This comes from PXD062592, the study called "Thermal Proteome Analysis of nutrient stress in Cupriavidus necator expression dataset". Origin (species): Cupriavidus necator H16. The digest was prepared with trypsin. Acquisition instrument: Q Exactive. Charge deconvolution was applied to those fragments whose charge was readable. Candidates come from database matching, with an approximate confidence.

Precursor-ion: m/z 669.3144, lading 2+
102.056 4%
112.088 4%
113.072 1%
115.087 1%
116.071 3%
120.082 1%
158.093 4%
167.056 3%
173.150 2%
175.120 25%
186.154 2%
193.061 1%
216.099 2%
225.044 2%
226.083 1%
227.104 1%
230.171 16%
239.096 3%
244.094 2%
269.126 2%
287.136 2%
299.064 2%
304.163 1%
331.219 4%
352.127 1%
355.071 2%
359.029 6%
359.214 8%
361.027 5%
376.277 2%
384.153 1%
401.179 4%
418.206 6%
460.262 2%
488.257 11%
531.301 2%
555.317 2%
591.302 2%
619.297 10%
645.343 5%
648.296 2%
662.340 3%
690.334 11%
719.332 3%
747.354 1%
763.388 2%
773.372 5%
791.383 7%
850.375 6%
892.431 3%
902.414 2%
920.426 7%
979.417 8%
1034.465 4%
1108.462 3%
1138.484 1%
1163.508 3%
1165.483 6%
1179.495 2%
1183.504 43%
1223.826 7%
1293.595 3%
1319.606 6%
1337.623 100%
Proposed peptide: [+229.1629]-EEMATENER
How sure: high, 99%
PTMs: a TMT 6/10/11-plex tag on the N-terminus
Precursor error: +0.8 ppm
Backbone bonds with an ion: 8 of 8
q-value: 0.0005
Protein: Cysteine desulfurase IscS (iscS, Q0KCH2)
Location: 262-270
Measured neutral mass: 1336.614 Da
Residues whose order the peaks leave open: none
Annotation:
- 102.06: imm(E)
- 112.09: imm(R-NH3)
- 158.09: y1-NH3
- 175.12: y1
- 230.17: cleaved tag
- 287.14: y2-NH3
- 304.16: y2
- 331.22: a1
- 359.21: b1
- 401.18: y3-NH3
- 418.21: y3
- 460.26: a2
- 488.26: b2
- 591.30: a3
- 619.30: b3
- 648.30: y5
- 662.34: a4
- 690.33: b4
- 719.33: y6
- 763.39: a5
- 773.37: b5-H2O
- 791.38: b5
- 850.38: y7
- 892.43: a6
- 902.41: b6-H2O
- 920.43: b6
- 979.42: y8
- 1034.47: b7
- 1163.51: b8
- 1337.62: precursor